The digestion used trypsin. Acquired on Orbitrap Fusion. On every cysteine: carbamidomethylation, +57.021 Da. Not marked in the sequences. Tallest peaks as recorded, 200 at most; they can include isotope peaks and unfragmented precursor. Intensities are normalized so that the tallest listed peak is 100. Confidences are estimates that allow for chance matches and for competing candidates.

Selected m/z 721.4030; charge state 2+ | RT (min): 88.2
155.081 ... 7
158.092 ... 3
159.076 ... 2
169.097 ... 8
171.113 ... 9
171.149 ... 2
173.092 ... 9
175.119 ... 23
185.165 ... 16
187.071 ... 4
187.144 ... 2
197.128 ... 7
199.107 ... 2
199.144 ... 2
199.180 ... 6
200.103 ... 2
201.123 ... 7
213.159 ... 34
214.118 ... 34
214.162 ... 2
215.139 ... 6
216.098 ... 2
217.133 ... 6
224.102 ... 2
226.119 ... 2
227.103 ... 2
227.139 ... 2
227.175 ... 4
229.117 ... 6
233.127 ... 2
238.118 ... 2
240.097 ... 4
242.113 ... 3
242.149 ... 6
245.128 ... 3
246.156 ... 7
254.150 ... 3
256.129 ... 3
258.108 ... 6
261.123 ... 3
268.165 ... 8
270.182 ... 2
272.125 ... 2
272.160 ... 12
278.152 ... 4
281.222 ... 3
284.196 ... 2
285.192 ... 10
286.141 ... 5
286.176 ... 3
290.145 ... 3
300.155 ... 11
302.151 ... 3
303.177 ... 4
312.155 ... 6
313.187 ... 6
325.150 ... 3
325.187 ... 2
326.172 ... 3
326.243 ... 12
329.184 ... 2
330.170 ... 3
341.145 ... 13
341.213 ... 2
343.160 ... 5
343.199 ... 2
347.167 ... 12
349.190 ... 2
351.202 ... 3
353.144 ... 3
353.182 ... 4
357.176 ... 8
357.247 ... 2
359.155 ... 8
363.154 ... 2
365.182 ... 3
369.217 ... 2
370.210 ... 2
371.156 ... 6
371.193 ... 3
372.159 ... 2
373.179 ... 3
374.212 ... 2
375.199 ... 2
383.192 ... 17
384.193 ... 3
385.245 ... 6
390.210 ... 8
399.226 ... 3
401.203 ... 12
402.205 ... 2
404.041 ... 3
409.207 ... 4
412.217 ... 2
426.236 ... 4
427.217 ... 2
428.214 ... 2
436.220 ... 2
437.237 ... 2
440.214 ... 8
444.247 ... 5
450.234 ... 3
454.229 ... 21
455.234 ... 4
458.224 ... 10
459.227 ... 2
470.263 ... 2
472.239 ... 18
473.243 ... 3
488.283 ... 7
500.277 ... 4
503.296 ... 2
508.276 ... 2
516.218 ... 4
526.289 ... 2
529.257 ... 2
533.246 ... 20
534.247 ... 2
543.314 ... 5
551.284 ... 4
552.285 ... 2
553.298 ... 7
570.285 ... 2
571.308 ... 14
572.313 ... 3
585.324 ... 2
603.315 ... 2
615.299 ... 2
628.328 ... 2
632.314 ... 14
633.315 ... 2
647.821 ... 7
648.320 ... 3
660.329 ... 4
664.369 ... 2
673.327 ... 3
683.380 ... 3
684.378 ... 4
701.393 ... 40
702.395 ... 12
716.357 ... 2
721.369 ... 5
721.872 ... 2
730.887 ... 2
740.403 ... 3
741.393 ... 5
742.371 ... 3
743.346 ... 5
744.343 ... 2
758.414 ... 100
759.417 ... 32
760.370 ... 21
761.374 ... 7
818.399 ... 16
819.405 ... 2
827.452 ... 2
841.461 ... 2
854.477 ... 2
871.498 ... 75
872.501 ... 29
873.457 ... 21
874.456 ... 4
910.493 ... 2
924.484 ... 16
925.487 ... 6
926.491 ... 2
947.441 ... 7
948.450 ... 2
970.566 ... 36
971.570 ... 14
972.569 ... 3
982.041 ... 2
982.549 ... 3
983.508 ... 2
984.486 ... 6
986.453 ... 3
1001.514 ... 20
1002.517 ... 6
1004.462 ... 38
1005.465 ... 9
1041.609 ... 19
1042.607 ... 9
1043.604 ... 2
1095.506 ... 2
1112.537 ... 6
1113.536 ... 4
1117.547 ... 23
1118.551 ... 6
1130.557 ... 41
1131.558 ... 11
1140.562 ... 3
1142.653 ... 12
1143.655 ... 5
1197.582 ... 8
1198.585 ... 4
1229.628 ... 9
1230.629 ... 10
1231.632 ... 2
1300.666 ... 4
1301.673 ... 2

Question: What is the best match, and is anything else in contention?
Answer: ADITAVIGPTISQR
Est. probability: 99%

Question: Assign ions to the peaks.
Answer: 175.12 = y1+ | 303.18 = y2+ | 390.21 = y3+ | 503.30 = y4+ | 701.39 = y6+ | 758.41 = y7+ | 871.50 = y8+ | 970.57 = y9+ | 1041.61 = y10+ | 1142.65 = y11+ | 187.07 = b2+ | 300.16 = b3+ | 401.20 = b4+ | 472.24 = b5+ | 571.31 = b6+ | 158.09 = y1-NH3+ | 373.18 = y3-NH3+ | 683.38 = y6-H2O+ | 740.40 = y7-H2O+ | 741.39 = y7-NH3+ | 854.48 = y8-NH3+ | 383.19 = b4-H2O+ | 454.23 = b5-H2O+ | 553.30 = b6-H2O+ | 159.08 = a2+ | 272.16 = a3+ | 444.25 = a5+ | 543.31 = a6+ | 238.12 = int(GPT-H2O) | 256.13 = int(GPT) | 268.17 = int(IGP) | 270.18 = int(VIG) | 284.20 = int(AVI) | 286.18 = int(ITA) | 329.18 = int(ISQ) | 385.25 = int(ITAV) | 399.23 = int(PTIS) | 384.19 = b4-H2O+ isotope | 402.21 = b4+ isotope | 455.23 = b5-H2O+ isotope | 473.24 = b5+ isotope | 572.31 = b6+ isotope | 702.40 = y6+ isotope | 759.42 = y7+ isotope | 872.50 = y8+ isotope | 971.57 = y9+ isotope | 972.57 = y9+ 2nd isotope | 1042.61 = y10+ isotope | 1043.60 = y10+ 2nd isotope | 1143.66 = y11+ isotope
Probably co-isolated: AAAVEQLQVWGDR, 2+, precursor 721.87. Ions: 214.12 = b3+ | 290.15 = y2+ | 313.19 = b4+ | 347.17 = y3+ | 533.25 = y4+ | 570.29 = b6+ | 632.31 = y5+ | 760.37 = y6+ | 873.46 = y7+ | 910.49 = b9+ | 1001.51 = y8+ | 1130.56 = y9+ | 1229.63 = y10+ | 1300.67 = y11+